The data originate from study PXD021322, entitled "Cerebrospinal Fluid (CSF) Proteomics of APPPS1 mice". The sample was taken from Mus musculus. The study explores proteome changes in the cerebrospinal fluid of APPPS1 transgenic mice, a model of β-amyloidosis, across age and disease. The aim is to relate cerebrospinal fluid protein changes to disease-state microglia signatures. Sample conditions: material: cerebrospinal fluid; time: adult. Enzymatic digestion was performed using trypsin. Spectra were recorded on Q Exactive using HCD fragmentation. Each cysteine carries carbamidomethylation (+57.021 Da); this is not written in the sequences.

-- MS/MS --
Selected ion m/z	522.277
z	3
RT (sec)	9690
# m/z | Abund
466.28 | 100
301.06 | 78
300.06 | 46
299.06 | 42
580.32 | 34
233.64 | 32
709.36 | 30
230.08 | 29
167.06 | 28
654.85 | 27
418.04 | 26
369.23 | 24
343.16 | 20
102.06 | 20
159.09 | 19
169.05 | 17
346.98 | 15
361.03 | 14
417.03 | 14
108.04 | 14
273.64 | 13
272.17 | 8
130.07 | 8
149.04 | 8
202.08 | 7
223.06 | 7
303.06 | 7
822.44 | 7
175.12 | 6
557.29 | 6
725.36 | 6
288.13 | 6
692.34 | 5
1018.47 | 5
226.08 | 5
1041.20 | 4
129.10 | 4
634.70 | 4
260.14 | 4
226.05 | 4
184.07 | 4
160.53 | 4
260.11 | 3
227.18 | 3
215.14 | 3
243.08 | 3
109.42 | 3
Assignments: y1+ +R (175.12), y2+ +P (272.17), y3+ +P (369.23), y4+ +P (466.28), y4++ (233.64), y5+ +N (580.32), y6+ +E (709.36), y7+ +I (822.44), b2+ +ND (230.08), b3+ +L (343.16), b5+ +LT (557.29), y6-NH3+ (692.34), b6-H2O+ (725.36), a2+ (202.08), int. LT (215.14), int. LL (227.18), int. TW-CO (260.14), int. TW (288.13), immonium E (102.06), immonium W (159.09)
Putative peptide: NDLLTWIENPPPR - almost certain
Theoretical neutral mass: 1563.8045 Da | Intensity explained: 48% | Bonds covered: 10 of 12 | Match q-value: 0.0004 | Organism: Mus musculus | Measured neutral mass: 1563.809 Da